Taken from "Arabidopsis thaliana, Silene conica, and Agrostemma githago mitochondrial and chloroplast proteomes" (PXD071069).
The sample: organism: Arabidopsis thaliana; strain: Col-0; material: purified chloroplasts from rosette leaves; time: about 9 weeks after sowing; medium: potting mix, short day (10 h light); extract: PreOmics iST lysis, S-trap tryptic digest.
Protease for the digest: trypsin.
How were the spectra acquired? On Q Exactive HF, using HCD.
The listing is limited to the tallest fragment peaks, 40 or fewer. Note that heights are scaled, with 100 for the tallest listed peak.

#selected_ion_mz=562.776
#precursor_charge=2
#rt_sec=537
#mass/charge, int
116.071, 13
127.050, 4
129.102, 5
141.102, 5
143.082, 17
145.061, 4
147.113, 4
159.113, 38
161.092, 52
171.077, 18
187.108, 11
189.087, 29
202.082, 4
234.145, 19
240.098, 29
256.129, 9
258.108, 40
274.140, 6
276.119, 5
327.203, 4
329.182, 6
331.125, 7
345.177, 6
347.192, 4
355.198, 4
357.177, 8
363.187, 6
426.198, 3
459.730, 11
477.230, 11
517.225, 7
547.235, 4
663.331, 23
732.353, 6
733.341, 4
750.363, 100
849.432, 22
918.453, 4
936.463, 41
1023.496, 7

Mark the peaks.
y1-H2O (129.102); y1 (147.113); SV-CO internal (159.113); a2 (161.092); b2-H2O (171.077); SV internal (187.108); b2 (189.087); SN internal (202.082); y2 (234.145); SSV-H2O internal (256.129); b3-H2O (258.108); SSV internal (274.140); b3 (276.119); SNE internal (331.125); y3-H2O (345.177); b4-H2O (357.177); y3 (363.187); y9-H2O(2+) (459.730); y4 (477.230); y5-NH3 (547.235); y6 (663.331); y7-H2O (732.353); y7-NH3 (733.341); y7 (750.363); y8 (849.432); y9-H2O (918.453); y9 (936.463); y10 (1023.496)

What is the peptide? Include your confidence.
TSSVSVSNESK
ID confidence: 99%

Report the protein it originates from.
(thale cress) hypothetical protein (AXX17_At5g34440, A0A178UAG3, Arabidopsis thaliana), residues 202 to 212; it is shared, with other genes numbering 1.

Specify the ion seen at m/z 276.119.
m/z 276.119, ion b3, the first 3 residues (TSS), charge 1+.

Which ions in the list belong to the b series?
b2 and b3.

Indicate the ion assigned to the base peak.
m/z 750.363 corresponds to y7, i.e. the last 7 residues (SVSNESK), charge 1+.